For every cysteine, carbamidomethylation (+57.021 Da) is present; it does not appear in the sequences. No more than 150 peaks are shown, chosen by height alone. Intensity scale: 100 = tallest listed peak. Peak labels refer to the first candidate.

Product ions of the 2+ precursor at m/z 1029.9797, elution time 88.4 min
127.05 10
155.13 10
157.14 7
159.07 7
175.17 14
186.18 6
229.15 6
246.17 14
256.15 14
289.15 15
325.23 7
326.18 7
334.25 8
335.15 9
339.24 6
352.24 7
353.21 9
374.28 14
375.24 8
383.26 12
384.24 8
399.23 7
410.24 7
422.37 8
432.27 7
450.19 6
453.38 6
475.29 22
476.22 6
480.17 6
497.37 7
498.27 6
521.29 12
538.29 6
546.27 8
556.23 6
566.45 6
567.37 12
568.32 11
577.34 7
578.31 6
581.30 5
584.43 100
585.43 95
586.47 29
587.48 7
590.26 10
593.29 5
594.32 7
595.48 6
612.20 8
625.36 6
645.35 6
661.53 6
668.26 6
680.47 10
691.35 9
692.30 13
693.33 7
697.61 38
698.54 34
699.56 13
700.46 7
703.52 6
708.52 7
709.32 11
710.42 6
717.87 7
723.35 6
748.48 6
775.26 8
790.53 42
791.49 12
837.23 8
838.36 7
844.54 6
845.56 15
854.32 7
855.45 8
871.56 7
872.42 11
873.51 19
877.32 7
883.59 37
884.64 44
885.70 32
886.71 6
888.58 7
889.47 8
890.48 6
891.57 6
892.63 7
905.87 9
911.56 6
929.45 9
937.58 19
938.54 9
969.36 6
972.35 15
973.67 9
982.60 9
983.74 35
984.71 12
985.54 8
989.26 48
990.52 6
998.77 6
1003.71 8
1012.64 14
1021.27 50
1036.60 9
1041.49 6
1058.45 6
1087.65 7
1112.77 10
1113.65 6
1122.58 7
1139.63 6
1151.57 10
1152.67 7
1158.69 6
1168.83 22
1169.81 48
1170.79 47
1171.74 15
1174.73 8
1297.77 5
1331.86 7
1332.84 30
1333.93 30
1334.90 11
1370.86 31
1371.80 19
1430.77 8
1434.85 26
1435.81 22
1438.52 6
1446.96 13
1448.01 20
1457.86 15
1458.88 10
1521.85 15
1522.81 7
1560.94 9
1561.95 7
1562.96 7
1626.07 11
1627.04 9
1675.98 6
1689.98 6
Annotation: y1 at 175.17, y3 at 289.15, y4 at 475.29, y5 at 546.27, y7 at 790.53, y8 at 937.58, y9 at 1036.60, y10 at 1151.57, y12 at 1434.85, y13 at 1521.85, y15 at 1689.98, y15(2+) at 845.56, b2 at 186.18, b6 at 538.29, b7 at 625.36, b11 at 1122.58, y1-H2O at 157.14, b4-H2O at 352.24, b4-NH3 at 353.21, b5-NH3 at 450.19, b6-NH3 at 521.29, b9-NH3 at 891.57, p-H2O(2+) at 1021.27, Imm-W at 159.07, y4 iso1 at 476.22, y7 iso1 at 791.49, y8 iso1 at 938.54, y10 iso1 at 1152.67, y12 iso1 at 1435.81, y13 iso1 at 1522.81
Assignment: QGPSPASPWDVM(ox)PFAWGGR, probable, 90%
Chemical formula: C94H131N25O26S | Mass error: +1.5 ppm | Matched intensity: 20% | Bond coverage: 12 of 18 | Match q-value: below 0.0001 | Species: Toxoplasma gondii | Residues whose order the peaks leave open: Q1-G2, P3-S4, P5-A6, P8-W9, P13-F14

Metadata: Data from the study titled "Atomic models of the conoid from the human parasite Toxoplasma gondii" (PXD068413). Sample origin: Toxoplasma gondii. Cryo-EM structures of the Toxoplasma gondii conoid complexes were determined and conoid proteins identified. Proteomics of isolated conoid preparations (gel-separated, pooled sections) supported protein identification; a single run is deposited. Protein digestion was performed with trypsin. Data were collected on Orbitrap Eclipse. Fragments were measured at unit resolution, so match them within 0.5 m/z.